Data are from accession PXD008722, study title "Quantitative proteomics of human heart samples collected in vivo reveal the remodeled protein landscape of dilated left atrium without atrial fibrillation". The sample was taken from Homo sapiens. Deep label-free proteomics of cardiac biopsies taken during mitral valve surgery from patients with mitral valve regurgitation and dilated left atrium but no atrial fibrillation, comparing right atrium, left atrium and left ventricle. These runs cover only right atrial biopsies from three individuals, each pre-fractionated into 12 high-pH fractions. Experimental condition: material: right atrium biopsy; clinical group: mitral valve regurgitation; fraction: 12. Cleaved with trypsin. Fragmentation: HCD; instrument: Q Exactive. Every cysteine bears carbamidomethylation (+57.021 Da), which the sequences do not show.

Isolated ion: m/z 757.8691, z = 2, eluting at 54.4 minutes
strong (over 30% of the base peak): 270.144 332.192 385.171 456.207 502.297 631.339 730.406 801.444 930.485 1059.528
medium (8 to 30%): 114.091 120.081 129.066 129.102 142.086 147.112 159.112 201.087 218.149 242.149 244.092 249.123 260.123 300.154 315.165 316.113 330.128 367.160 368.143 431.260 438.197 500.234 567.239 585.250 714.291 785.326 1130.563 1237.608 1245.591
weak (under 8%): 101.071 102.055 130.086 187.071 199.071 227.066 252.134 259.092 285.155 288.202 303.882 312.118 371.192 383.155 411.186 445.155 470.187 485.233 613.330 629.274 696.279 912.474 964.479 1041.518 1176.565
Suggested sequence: (fo)-LQDAEEAVEAVNAK, probability 85%; else none of these, probability 15%
Elemental formula: C63H103N17O26; Calculated monoisotopic mass: 1513.7260 Da; Precursor error: -1.6 ppm; Explained intensity: 86%; Protein: Myosin-6 (MYH6, P13533); Species: Homo sapiens; Observed mass: 1513.724 Da
Fragment ions: 385.17 = b3, 270.14 = b2, 456.21 = b4, 332.19 = y3, 631.34 = y6, 930.49 = y9, 801.44 = y8, 730.41 = y7, 1059.53 = y10, 502.30 = y5, 431.26 = y4, 585.25 = b5, 714.29 = b6, 367.16 = b3-H2O, 1245.59 = y12, 1130.56 = y11, 147.11 = y1, 142.09 = b1, 218.15 = y2, 201.09 = internal-AE, 368.14 = b3-NH3, 785.33 = b7, 330.13 = internal-AEE, 315.17 = y3-NH3, 242.15 = a2, 300.15 = internal-EAV, 129.10 = y1-H2O, 114.09 = a1, 567.24 = b5-H2O, 244.09 = internal-QD, 438.20 = b4-H2O, 316.11 = internal-DAE, 252.13 = b2-H2O, 371.19 = internal-AVEA, 101.07 = imm Q, 696.28 = b6-H2O, 1041.52 = y10-H2O, 613.33 = y6-H2O, 102.06 = imm E, 912.47 = y9-H2O, 312.12 = internal-AEE-H2O, 130.09 = y1-NH3, 259.09 = internal-EE, 285.16 = internal-AVN, 445.16 = internal-DAEE, 187.07 = internal-DA